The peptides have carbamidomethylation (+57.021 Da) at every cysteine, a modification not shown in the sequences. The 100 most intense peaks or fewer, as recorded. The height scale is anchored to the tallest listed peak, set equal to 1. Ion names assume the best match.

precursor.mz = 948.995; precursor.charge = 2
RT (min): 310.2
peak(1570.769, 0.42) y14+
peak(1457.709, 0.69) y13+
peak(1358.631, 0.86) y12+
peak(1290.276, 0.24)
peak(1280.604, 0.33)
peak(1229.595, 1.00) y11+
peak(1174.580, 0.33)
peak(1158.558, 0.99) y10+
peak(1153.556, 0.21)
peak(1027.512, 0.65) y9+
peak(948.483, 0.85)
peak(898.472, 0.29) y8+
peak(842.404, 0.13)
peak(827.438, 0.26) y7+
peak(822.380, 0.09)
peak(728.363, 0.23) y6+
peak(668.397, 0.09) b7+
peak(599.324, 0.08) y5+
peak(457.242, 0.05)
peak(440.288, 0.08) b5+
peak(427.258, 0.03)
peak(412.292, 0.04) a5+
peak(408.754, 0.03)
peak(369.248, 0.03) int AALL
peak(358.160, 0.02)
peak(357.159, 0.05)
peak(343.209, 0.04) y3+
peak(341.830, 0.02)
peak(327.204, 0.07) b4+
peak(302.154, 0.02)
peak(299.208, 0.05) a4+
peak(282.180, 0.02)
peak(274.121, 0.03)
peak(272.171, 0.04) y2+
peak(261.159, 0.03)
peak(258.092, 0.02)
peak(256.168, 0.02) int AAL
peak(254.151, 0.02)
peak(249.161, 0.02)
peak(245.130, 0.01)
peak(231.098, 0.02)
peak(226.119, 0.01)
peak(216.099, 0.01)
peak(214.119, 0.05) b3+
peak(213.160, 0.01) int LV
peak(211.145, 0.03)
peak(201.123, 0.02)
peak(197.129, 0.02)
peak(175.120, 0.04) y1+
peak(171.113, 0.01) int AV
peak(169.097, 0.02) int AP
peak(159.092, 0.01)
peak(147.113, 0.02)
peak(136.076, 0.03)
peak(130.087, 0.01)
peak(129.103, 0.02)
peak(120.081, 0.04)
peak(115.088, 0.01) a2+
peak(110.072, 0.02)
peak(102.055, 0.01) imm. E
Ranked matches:
#1 AAALLVEAMEAVEQQAPR | secure, 99%
Modifications: none
Elemental formula: C81H137N23O27S
Explained intensity: 68%
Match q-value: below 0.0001
Species: Toxoplasma gondii
Order not shown by the fragments: none

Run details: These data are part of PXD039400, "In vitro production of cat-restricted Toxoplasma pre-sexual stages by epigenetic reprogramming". The study's record names Homo sapiens and Toxoplasma gondii RH. Sample details: strain: RH AP2XII-1 mAID / AP2XI-2 mAID; material: infected human foreskin fibroblast cells; genotype: AP2XII-1 and AP2XI-2 conditional double knockdown (auxin-inducible degron); treatment: indole-3-acetic acid (AP2 depletion); time: 48 h; medium: DMEM with 10% fetal bovine serum. Peptides were generated by digestion with trypsin. Acquired on Q Exactive HF.